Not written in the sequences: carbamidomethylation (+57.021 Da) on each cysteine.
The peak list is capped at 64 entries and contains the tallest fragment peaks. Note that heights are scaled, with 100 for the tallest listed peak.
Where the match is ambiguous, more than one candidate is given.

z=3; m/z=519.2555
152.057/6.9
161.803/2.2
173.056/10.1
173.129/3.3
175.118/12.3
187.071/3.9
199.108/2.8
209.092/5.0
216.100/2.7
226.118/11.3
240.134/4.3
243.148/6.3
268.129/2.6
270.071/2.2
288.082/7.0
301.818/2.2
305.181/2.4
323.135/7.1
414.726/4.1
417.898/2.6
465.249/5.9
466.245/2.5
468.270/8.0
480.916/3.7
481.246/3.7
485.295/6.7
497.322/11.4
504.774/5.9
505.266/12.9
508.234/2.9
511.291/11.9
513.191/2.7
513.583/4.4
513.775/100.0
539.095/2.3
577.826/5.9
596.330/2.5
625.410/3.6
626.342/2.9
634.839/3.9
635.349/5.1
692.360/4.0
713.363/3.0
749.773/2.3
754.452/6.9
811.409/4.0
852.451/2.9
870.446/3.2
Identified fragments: 175.118 [y1], 485.295 [y4], 243.148 [y4++], 414.726 [y7++], 465.249 [y8++], 513.775 [y9++], 577.826 [y10++], 634.839 [y11++], 692.360 [y12++], 480.916 [y13+++], 173.056 [b2], 288.082 [b3], 468.270 [y4-NH3], 596.330 [y5-NH3], 811.409 [y7-NH3], 504.774 [y9-H2O++], 505.266 [y9-NH3++], 270.071 [b3-H2O], 513.191 [b5-NH3], 513.583 [parent-NH3+++], 199.108 [int PT], 216.100 [int SQ], 226.118 [int QP], 481.246 [y13+++ iso1]
Rank 1: DGDNKPTSQQPGRR
Probability correct: 0.99
Modifications: none | Monoisotopic mass: 1554.7499 Da | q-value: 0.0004 | Protein match: Pseudouridine synthase (Rmet_2034, Q1LLR3) | Position in protein: 138-151 | Species: Cupriavidus metallidurans | Neutral mass: 1554.745 Da | Peptide ends: one end was not made by the enzyme

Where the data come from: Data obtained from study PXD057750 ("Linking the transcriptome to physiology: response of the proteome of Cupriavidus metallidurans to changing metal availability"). The sample was taken from Cupriavidus metallidurans CH34. The peptides come from proteins digested with trypsin. Fragmentation by HCD; spectra measured on Orbitrap Exploris 480.